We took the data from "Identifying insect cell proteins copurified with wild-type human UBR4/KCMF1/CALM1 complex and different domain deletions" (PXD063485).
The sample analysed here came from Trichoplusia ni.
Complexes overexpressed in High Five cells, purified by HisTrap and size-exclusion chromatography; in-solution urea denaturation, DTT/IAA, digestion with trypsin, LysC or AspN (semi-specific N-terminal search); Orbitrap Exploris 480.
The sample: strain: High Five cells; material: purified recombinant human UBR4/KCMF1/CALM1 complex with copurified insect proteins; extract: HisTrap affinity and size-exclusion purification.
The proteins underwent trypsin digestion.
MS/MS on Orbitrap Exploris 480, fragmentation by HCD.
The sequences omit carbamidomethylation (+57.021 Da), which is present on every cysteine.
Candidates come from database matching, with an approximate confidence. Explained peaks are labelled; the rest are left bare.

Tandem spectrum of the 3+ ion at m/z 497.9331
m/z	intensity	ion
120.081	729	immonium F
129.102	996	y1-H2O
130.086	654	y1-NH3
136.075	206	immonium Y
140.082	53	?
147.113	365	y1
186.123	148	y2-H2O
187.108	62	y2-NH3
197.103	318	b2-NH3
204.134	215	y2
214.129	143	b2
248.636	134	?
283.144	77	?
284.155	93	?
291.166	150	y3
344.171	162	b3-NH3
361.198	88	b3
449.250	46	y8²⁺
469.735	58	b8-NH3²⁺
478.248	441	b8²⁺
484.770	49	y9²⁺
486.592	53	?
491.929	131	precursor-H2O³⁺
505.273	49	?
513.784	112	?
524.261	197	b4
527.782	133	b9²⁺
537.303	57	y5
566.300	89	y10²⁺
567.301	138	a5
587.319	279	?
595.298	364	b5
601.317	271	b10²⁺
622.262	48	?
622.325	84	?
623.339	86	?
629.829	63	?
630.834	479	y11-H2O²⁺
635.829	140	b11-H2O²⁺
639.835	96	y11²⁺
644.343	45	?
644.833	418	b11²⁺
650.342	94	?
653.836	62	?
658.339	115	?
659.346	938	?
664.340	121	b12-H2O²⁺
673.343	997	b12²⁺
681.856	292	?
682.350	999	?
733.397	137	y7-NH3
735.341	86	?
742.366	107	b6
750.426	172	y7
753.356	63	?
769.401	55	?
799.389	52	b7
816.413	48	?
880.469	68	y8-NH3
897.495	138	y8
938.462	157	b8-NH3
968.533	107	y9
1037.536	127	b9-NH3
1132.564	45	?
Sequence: GRFYAFGRVFSGK - 99%
PTMs: none
Chemical formula: C71H102N20O16
Precursor mass error: -0.5 ppm
Matched intensity: 71%
Backbone bonds with an ion: 11 of 12
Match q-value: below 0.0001
Neutral mass: 1490.777 Da